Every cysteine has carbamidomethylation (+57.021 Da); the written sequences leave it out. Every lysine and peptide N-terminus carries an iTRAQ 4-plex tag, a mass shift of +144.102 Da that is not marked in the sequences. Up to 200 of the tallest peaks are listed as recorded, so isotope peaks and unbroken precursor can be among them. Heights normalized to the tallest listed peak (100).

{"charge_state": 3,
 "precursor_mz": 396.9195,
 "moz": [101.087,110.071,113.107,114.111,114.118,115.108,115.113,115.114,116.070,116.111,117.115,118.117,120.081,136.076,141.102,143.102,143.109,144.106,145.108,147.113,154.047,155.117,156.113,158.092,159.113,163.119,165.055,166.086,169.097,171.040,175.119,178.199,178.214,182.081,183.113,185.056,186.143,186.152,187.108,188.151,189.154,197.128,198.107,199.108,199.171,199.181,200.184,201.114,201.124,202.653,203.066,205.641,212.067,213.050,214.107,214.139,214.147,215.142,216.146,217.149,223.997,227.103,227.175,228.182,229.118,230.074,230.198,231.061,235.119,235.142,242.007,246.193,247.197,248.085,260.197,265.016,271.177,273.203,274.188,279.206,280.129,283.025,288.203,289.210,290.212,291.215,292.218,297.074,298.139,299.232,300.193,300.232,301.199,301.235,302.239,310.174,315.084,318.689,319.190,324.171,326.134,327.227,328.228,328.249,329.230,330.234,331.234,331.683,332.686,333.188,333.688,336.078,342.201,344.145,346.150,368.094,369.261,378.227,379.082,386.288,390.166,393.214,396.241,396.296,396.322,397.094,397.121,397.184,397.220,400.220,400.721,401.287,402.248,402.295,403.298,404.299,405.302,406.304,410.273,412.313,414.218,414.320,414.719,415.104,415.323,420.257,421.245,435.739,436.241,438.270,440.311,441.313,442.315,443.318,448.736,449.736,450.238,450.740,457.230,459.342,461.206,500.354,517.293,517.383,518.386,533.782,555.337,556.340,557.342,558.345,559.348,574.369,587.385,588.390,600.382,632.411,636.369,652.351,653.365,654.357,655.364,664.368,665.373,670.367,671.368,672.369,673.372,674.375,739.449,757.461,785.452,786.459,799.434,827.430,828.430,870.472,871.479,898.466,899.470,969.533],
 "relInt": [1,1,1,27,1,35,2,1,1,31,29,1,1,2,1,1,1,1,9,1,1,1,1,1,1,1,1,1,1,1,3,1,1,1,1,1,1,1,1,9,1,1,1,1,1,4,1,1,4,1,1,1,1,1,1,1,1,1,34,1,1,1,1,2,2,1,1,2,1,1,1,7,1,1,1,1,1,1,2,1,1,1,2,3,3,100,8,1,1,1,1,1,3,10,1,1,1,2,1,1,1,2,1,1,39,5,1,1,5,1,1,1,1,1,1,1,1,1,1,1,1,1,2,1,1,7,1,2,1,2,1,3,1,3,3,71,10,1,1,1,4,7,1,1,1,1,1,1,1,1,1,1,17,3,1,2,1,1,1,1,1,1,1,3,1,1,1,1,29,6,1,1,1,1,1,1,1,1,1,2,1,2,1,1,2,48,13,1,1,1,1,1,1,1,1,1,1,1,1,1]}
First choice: AILDDLLK 0.99
Mods: only the fixed ones
Elemental formula: C49[13C]6H97N11[15N]2O15
Matched intensity: 81%
Protein: Long-chain-fatty-acid--CoA ligase 1 (Acsl1, P41216)
Location: 634-641
Protein's organism: Mus musculus
Precursor neutral mass: 1187.737 Da
Identified fragments:
  291.215 y1
  404.299 y2
  672.369 b5
  329.230 b2
  115.108 reporter ion
  216.146 b1
  116.111 reporter ion
  557.342 b4
  117.115 reporter ion
  114.111 reporter ion
  442.315 b3
  673.372 b5 M+1
  405.302 y2 M+1
  301.235 a2
  145.108 cleaved tag
  188.151 a1
  292.218 y1 M+1
  414.320 a3
  558.345 b4 M+1
  330.234 b2 M+1
  201.124 internal-LD-CO
  199.181 internal-IL-CO
  443.318 b3 M+1
  517.383 y3
  654.357 b5-H2O
  231.061 internal-DD
  274.188 y1-NH3
  115.113 reporter ion
  229.118 internal-LD
  302.239 a2 M+1
  217.149 b1 M+1
  115.114 reporter ion
  227.175 internal-IL
  415.323 a3 M+1
  202.653 y2++
  632.411 y4
  674.375 b5 M+2
  757.461 a6
  500.354 y3-NH3
  344.145 internal-LDD
  386.288 y2-H2O
  559.348 b4 M+2
  655.364 b5-H2O M+1
  114.118 reporter ion
  785.452 b6
  457.230 internal-ILDD
  118.117 reporter ion M+1
  406.304 y2 M+2
  203.066 internal-DD-CO
  518.386 y3 M+1
  189.154 a1 M+1
  200.184 internal-IL-CO M+1
  273.203 y1-H2O
  786.459 b6 M+1
  342.201 internal-ILD
  331.234 b2 M+2

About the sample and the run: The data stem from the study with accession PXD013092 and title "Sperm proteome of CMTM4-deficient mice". The sample originates from Mus musculus. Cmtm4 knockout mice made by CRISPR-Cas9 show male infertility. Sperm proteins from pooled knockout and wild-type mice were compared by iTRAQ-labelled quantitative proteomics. Sample conditions: material: sperm; itraq mix: Cmtm4 knockout and wild type. The protein sample was treated with trypsin for digestion. MS instrument: Q Exactive.